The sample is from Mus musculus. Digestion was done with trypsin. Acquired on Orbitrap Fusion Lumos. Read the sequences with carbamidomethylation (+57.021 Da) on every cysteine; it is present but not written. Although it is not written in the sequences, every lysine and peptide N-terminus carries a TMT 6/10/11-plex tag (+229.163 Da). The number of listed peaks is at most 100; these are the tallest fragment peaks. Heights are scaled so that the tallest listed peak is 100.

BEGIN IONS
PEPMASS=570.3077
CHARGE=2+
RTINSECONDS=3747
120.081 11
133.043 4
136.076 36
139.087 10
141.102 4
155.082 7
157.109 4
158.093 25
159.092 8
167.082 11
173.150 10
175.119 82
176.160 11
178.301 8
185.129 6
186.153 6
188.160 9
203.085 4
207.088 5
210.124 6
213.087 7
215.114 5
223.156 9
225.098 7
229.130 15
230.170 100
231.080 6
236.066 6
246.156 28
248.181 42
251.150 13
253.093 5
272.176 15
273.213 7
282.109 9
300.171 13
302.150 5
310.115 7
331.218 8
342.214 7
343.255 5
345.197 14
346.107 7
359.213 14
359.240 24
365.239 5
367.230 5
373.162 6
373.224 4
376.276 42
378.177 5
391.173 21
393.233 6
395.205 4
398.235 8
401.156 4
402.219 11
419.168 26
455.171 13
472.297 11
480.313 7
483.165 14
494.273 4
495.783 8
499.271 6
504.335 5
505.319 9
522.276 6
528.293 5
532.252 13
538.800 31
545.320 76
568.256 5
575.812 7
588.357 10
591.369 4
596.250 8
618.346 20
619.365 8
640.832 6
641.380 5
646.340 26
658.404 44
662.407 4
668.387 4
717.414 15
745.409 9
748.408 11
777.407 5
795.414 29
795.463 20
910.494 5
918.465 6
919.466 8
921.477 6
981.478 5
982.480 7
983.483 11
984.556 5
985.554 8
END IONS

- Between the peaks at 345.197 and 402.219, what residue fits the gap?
  The step is 57.022; glycine (G) has residue mass 57.021 and matches it.

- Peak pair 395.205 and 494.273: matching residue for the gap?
  The spacing of 99.068 matches valine (V), whose residue mass is 99.068.

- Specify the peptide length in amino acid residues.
  8 residues.

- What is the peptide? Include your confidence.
  DGPFVYGR
P(correct): 99%

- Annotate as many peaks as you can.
  120.081 -> F immonium; 136.076 -> Y immonium; 157.109 -> y1-H2O; 158.093 -> y1-NH3; 175.119 -> y1; 215.114 -> y2-NH3; 230.170 -> intact tag; 302.150 -> internal-GPF; 345.197 -> b1; 378.177 -> y3-NH3; 395.205 -> y3; 402.219 -> b2; 494.273 -> y4; 499.271 -> b3; 618.346 -> a4; 646.340 -> b4; 717.414 -> a5; 745.409 -> b5; 795.414 -> y7

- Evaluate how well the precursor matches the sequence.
  Referenced to the computed m/z of 570.3060, the error is +3.0 ppm.

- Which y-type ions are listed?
  y1, y3, y4 and y7.

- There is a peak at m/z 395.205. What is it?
  The ion y3 accounts for m/z 395.205: the last 3 residues (YGR), charge 1+.